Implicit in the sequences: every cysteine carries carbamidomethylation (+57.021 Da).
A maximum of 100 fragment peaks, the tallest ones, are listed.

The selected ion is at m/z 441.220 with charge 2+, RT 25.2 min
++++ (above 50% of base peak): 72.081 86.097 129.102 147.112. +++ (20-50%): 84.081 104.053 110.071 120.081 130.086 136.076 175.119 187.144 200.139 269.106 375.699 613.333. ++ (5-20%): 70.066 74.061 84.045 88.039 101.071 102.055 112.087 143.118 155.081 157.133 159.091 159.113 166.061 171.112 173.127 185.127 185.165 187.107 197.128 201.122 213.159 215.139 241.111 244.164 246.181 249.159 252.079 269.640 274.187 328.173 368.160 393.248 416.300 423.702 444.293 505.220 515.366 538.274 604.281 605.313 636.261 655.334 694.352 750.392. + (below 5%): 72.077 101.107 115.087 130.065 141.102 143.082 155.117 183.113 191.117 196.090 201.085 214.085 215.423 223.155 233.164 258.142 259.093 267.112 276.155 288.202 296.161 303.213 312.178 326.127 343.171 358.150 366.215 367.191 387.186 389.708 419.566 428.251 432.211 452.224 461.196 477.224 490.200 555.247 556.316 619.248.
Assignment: MHGYFVK
Probability: 99%
Mods: none | Molecular formula: C42H60N10O9S | Calculated monoisotopic mass: 880.4265 Da | Explained intensity: 46% | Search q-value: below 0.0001 | Observed mass: 880.425 Da | Residues whose order the peaks leave open: none
Marked peaks:
ion	m/z
immonium V	72.081
immonium K-17	84.081
immonium K	101.107
immonium M	104.053
immonium H	110.071
immonium F	120.081
y1-18	129.102
y1-17	130.086
immonium Y	136.076
y1	147.112
a2	241.111
y2	246.181
b2	269.106
b3	326.127
internal HGY	358.150
internal GYF	368.160
y6(2+)	375.699
y3	393.248
parent-18(2+)	432.211
internal HGYF	505.220
y4	556.316
y5	613.333
b5	636.261
y6	750.392

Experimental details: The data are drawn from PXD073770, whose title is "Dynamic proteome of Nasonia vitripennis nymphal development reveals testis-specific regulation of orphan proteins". The sample was prepared from Nasonia vitripennis. Proteomic profiling of heads, legs and testes of Nasonia vitripennis males across four successive pupal stages (white, red-eyed white, bicolor, black nymph), with a focus on testis differentiation. Each tissue and stage was sampled as three independent pools of 64 wasps. Digestion was done with trypsin. Instrument of acquisition: Q Exactive HF.